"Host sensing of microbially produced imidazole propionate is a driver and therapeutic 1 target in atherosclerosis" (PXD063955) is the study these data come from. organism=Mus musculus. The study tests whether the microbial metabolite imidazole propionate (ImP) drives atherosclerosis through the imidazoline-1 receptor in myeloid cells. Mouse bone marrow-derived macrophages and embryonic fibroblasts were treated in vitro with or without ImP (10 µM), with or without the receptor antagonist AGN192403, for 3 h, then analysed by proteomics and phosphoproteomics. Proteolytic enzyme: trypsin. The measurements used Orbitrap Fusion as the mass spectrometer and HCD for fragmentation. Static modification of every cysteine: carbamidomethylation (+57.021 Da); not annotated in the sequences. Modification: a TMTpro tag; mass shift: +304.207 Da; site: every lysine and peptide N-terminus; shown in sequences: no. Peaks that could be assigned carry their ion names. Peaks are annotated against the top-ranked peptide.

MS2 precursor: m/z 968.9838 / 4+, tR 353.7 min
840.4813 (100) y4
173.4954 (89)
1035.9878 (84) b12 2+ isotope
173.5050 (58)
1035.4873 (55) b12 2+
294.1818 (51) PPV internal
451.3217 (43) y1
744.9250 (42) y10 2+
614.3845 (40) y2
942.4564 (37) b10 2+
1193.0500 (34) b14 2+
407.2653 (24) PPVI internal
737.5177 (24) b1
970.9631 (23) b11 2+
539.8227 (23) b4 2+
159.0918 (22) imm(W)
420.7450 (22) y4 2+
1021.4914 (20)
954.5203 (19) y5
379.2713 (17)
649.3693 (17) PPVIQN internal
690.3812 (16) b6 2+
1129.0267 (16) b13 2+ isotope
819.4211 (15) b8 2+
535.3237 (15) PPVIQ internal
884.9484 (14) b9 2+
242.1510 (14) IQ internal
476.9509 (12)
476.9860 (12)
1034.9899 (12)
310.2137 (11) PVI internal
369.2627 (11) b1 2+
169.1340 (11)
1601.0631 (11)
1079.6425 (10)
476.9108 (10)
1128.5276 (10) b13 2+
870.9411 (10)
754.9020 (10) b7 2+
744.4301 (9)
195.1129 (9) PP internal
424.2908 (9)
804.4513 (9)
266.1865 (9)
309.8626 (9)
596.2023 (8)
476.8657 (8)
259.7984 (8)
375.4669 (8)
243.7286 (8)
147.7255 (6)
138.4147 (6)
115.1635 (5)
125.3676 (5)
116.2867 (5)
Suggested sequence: KPEDWDEEMDGEWEPPVIQNPEYK - 0.99
Mods: only the fixed ones
Formula: C156[13C]21H261N33[15N]6O55S
Error: -0.3 ppm
Matched intensity: 67%
Protein's organism: Mus musculus
Neutral mass: 3871.906 Da
Order taken from the database: P2-D4, W5-D6, P15-Q19, P21-E22